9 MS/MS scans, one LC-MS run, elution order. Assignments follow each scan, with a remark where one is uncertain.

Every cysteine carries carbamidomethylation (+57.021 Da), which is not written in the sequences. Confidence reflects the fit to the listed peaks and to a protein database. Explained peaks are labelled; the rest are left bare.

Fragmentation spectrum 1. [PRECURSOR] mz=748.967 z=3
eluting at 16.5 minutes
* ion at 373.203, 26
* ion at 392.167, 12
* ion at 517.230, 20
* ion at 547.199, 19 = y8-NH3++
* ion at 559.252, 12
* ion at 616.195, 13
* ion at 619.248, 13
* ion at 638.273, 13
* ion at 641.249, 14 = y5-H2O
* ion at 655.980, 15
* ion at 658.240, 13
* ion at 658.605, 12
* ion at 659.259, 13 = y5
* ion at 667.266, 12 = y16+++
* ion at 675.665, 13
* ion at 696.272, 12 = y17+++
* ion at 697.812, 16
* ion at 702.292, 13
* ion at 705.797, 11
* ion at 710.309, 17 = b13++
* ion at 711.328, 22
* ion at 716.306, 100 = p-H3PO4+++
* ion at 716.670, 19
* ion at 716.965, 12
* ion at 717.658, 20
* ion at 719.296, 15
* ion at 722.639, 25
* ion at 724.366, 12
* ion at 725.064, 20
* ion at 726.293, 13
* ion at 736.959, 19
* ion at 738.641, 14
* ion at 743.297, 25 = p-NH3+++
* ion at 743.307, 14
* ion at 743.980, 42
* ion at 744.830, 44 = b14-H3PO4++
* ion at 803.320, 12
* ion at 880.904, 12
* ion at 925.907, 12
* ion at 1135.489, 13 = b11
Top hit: ASSSGPRS[+79.9663]PLDQRS[+79.9663]PY[+79.9663]GSR
Match probability: 15%
Close rivals: ASSSGPRS[+79.9663]PLDQRS[+79.9663]PYGS[+79.9663]R, probability 10%; AS[+79.9663]SSGPRSPLDQRS[+79.9663]PY[+79.9663]GSR, probability 5%; ASS[+79.9663]SGPRSPLDQRS[+79.9663]PY[+79.9663]GSR, probability 5%

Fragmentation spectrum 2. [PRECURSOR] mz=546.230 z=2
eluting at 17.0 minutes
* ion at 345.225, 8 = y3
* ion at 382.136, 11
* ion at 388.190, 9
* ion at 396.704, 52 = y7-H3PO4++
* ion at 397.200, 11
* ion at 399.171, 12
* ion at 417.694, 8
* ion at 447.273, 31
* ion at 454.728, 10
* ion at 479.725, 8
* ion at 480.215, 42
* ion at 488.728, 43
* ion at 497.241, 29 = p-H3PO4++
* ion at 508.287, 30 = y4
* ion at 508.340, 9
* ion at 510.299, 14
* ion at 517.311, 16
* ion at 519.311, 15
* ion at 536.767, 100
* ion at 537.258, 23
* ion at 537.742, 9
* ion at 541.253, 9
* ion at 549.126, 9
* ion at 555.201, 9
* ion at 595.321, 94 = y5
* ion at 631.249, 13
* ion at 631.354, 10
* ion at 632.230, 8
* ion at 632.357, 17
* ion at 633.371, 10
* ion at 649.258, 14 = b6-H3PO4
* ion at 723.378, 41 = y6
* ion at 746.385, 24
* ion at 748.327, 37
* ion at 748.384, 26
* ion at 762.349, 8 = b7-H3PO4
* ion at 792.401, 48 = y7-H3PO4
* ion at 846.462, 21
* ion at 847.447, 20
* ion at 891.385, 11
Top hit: SNS[+79.9663]QSYIGR
Match probability: 90%
Close rivals: S[+79.9663]NSQSYIGR, probability 10%

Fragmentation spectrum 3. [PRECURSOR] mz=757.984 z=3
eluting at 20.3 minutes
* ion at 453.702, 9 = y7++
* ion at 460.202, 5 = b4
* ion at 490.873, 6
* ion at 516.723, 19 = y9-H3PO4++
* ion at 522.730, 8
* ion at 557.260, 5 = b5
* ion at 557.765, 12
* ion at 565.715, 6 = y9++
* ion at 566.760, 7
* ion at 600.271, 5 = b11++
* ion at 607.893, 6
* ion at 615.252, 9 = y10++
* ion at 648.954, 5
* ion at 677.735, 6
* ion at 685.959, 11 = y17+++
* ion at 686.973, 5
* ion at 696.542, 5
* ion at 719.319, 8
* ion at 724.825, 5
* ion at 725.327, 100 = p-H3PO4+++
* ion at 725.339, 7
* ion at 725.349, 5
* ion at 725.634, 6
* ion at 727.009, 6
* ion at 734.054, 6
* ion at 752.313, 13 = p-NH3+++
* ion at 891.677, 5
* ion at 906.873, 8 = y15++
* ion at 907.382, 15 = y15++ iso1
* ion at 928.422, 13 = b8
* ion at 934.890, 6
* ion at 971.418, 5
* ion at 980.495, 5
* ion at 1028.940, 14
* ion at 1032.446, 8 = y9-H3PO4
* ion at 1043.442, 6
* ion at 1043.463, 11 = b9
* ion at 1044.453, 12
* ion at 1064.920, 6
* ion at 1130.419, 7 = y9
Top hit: SEDKPEIEDVGS[+79.9663]DEEEEKK
Match probability: 90%

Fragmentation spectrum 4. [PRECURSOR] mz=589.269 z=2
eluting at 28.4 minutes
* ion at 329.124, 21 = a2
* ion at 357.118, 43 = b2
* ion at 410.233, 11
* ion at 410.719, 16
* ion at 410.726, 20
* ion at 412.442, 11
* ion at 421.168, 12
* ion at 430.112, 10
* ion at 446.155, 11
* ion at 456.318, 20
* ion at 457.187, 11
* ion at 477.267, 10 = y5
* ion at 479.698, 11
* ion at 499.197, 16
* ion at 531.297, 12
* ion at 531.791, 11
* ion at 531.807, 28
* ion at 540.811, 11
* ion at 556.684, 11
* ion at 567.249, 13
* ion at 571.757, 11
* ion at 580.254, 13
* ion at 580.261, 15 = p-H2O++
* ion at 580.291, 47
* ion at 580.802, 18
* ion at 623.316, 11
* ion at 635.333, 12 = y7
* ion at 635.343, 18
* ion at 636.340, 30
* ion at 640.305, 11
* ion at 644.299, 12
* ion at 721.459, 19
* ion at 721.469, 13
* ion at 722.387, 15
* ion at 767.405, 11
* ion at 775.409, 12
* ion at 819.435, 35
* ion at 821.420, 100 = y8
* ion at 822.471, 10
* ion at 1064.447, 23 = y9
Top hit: IY[+79.9663]WGTATTGK
Match probability: 75%

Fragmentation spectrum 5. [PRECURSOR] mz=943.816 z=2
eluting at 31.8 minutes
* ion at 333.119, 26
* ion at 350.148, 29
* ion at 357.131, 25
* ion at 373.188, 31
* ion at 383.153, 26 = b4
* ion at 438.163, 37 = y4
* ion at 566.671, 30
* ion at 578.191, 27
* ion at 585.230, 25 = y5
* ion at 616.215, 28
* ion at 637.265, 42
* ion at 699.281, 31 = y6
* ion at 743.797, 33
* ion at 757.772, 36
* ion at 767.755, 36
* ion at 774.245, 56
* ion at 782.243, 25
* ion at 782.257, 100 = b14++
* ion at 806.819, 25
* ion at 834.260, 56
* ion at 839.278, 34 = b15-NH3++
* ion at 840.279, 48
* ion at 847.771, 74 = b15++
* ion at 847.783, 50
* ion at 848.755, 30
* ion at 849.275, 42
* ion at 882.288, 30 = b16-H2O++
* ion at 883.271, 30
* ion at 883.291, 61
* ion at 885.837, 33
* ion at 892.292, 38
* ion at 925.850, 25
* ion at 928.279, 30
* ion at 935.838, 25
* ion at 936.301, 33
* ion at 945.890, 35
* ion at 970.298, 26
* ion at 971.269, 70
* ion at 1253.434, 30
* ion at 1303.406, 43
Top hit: GGHMDDGGY[+79.9663]SMNFNMSS
Match probability: 70%
Close rivals: GGHMDDGGYS[+79.9663]MNFNMSS, probability 15%

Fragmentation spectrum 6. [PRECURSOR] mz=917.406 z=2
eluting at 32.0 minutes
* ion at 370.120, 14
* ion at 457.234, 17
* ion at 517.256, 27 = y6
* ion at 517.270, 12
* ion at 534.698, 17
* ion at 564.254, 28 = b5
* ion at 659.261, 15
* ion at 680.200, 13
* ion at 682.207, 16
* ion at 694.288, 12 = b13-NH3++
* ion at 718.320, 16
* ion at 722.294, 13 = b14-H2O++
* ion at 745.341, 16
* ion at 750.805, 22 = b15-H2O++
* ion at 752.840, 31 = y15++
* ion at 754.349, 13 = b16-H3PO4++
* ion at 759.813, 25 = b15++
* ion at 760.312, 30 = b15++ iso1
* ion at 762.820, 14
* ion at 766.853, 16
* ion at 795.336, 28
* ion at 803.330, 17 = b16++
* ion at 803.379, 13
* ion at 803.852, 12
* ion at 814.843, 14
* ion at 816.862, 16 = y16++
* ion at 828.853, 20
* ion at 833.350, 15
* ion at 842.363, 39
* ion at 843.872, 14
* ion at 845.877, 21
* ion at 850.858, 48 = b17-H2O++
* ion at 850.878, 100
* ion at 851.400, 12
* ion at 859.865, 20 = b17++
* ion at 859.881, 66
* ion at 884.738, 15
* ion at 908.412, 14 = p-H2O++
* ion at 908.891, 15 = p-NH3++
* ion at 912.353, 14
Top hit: NSQPHS[+79.9663]PTSSLTSGGSLP
Match probability: 45%
Close rivals: NSQPHSPTS[+79.9663]SLTSGGSLP, probability 10%; NSQPHSPTSS[+79.9663]LTSGGSLP, probability 10%

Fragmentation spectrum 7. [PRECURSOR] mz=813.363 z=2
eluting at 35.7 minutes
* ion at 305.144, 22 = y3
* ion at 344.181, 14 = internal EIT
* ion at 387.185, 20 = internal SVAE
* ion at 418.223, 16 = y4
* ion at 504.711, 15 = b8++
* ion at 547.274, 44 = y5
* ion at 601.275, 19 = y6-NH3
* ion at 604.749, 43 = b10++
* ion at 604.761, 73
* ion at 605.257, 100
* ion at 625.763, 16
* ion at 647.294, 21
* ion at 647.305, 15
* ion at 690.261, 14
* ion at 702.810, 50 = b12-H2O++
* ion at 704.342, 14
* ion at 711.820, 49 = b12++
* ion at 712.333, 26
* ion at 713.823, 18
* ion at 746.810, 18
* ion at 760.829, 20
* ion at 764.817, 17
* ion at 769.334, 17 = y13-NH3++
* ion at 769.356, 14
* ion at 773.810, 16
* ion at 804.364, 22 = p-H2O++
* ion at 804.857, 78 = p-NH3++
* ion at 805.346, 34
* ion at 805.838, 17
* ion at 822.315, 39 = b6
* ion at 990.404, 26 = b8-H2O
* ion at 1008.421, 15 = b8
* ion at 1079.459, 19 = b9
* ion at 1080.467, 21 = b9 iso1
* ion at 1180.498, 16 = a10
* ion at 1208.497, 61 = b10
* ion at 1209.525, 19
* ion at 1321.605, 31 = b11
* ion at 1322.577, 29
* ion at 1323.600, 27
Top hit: AY[+79.9663]HEQLSVAEITNA
Match probability: 75%

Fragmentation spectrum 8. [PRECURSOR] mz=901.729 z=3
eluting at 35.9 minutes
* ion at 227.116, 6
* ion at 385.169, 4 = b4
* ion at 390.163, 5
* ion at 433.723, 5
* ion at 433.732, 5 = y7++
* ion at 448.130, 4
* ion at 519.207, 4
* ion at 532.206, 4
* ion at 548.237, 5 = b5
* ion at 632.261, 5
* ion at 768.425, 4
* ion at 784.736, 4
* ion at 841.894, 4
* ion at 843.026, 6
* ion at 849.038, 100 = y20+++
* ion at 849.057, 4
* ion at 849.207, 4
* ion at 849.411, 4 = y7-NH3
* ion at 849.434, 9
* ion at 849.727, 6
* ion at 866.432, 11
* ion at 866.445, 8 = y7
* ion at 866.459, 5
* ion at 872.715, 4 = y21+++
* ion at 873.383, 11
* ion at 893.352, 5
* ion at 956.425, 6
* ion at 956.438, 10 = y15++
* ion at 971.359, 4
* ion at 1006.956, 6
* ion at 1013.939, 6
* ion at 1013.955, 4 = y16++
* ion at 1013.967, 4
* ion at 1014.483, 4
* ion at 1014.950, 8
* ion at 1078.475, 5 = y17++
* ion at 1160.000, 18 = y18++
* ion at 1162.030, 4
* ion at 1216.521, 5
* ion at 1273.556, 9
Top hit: SAPEYEDETMTVY[+79.9663]QIPIHSEQR
Match probability: 60%

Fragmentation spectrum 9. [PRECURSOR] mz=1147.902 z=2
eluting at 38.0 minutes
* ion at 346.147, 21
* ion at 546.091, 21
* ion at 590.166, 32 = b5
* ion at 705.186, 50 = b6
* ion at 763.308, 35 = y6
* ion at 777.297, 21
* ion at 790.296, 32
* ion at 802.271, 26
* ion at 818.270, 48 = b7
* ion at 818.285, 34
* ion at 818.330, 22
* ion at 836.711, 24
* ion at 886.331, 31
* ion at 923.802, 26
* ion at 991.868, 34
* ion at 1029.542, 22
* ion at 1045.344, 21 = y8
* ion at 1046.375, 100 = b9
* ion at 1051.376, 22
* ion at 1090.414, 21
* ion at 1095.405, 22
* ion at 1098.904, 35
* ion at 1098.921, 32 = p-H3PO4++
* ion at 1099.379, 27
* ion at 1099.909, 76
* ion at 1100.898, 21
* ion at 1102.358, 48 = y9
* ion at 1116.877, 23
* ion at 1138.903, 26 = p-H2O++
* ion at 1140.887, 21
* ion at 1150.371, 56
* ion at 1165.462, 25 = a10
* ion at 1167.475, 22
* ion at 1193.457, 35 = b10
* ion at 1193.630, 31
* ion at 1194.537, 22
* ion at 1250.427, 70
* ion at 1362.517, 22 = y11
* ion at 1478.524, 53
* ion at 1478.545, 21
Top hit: DDEDDDIDLFGS[+79.9663]DNEEEDK
Match probability: 90%

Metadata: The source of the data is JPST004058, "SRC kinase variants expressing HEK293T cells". Derived from Homo sapiens. The protein sample was treated with trypsin for digestion.